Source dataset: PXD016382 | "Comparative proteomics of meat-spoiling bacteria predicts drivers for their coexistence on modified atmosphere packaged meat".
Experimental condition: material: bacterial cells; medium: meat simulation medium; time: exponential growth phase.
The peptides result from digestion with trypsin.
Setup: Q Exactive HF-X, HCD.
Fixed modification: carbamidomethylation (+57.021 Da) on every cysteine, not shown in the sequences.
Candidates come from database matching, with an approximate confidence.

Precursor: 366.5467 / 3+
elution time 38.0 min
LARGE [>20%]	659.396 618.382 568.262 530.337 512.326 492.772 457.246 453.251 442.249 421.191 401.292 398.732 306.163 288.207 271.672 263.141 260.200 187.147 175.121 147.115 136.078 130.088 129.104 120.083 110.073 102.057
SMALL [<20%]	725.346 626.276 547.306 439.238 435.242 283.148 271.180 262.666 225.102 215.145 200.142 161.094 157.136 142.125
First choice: LTSHNWVLK (high)
Modified residues: none
Elemental formula: C51H80N14O13
Peak labels: {"y1-H2O": 129.104, "y1": 147.115, "y6^2": 398.732, "y1-NH3": 130.088, "y2": 260.200, "y7^2": 442.249, "H immonium": 110.073, "y8^2": 492.772, "y5": 659.396, "a2": 187.147, "b2": 215.145, "b4": 439.238}